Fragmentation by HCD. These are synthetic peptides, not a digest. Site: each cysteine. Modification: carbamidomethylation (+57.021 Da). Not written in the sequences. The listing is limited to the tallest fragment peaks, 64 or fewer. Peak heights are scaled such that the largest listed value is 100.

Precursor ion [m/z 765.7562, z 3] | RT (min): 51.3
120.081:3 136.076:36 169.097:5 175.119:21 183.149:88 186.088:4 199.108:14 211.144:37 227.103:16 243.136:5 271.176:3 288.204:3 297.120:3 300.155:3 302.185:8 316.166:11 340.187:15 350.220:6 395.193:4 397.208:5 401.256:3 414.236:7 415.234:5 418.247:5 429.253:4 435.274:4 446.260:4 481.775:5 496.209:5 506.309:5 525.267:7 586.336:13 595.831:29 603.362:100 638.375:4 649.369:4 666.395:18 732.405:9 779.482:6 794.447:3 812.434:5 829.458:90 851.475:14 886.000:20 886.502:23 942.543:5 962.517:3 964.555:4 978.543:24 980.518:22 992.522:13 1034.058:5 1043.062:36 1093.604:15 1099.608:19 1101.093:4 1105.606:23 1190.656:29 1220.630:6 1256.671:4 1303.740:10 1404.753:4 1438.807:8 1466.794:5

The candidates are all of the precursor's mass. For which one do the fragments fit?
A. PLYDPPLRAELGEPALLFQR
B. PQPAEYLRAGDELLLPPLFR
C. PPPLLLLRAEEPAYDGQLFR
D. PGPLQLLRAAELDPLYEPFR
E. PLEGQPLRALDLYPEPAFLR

The answer is E.

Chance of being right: 99%
Ions assigned: {"175.119": "y1", "288.204": "y2", "435.274": "y3", "506.309": "y4", "603.362": "y5", "302.185": "y5++", "732.405": "y6", "829.458": "y7", "415.234": "y7++", "992.522": "y8", "1105.606": "y9", "1220.630": "y10", "1404.753": "y12", "886.000": "y15++", "978.543": "y17++", "1043.062": "y18++", "1099.608": "y19++", "211.144": "b2", "340.187": "b3", "397.208": "b4", "525.267": "b5", "446.260": "b8++", "481.775": "b9++", "1190.656": "b11", "595.831": "b11++", "1303.740": "b12", "1466.794": "b13", "271.176": "y2-NH3", "418.247": "y3-NH3", "586.336": "y5-NH3", "812.434": "y7-NH3", "1034.058": "y18-H2O++", "183.149": "a2", "1438.807": "a13", "169.097": "int. PA", "186.088": "int. GQ", "199.108": "int. PE-CO", "227.103": "int. PE", "243.136": "int. LE", "300.155": "int. LEG", "316.166": "int. PAF", "395.193": "int. PEPA", "429.253": "int. PAFL", "666.395": "int. PLRALD", "120.081": "imm F", "136.076": "imm Y", "886.502": "y15++ isotope"}